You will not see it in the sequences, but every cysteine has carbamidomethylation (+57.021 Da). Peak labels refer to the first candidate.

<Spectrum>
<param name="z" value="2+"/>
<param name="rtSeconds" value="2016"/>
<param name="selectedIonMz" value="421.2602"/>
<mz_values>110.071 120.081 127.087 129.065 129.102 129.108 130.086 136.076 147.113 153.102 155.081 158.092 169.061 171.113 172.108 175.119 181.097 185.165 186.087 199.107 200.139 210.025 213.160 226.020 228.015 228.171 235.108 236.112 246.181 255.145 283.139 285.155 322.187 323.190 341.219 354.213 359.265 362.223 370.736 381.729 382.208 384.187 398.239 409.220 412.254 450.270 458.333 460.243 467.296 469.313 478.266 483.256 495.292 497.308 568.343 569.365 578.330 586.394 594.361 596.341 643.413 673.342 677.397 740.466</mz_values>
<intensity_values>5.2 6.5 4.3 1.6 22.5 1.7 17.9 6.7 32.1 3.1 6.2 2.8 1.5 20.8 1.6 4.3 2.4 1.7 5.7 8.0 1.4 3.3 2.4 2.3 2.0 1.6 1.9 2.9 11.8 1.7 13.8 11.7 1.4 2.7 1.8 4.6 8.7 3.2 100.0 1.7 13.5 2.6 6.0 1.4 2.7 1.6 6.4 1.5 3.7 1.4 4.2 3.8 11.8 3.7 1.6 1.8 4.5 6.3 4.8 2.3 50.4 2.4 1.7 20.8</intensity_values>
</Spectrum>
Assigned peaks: 127.087: int(PG-CO); 129.102: y1-H2O; 130.086: y1-NH3; 147.113: y1; 155.081: int(PG); 158.092: int(GQ-CO); 171.113: a2; 181.097: b2-H2O; 185.165: int(VL-CO); 186.087: int(GQ); 199.107: b2; 213.160: int(VL); 228.171: y2-H2O; 246.181: y2; 283.139: int(PGQ); 285.155: int(GQV); 341.219: int(QVL); 359.265: y3; 362.223: y7-NH3^2; 370.736: y7^2; 382.208: int(PGQV); 384.187: b4; 398.239: int(GQVL); 412.254: precursor-H2O^2; 458.333: y4; 483.256: b5; 495.292: int(PGQVL); 568.343: a6; 569.365: y5-NH3; 578.330: b6-H2O; 586.394: y5; 594.361: int(PGQVLV); 596.341: b6; 643.413: y6; 677.397: b7-H2O; 740.466: y7
Peptide call: TPGQVLVK [0.99]
Modifications: none; Chemical formula: C38H68N10O11; Precursor mass error: -1.3 ppm; Intensity explained: 84%; Cleavages seen: 7 of 7; Precursor neutral mass: 840.506 Da; Order not fixed by the main ion series: none

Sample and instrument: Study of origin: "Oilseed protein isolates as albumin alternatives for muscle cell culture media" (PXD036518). The sample: organism: Brassica napus; material: rapeseed protein isolate; extract: alkaline extraction, acid precipitation, soluble at pH 7.2, ultrafiltration 3 kDa. The proteins had been digested by trypsin. Instrument: Orbitrap Exploris 480; fragmentation: HCD.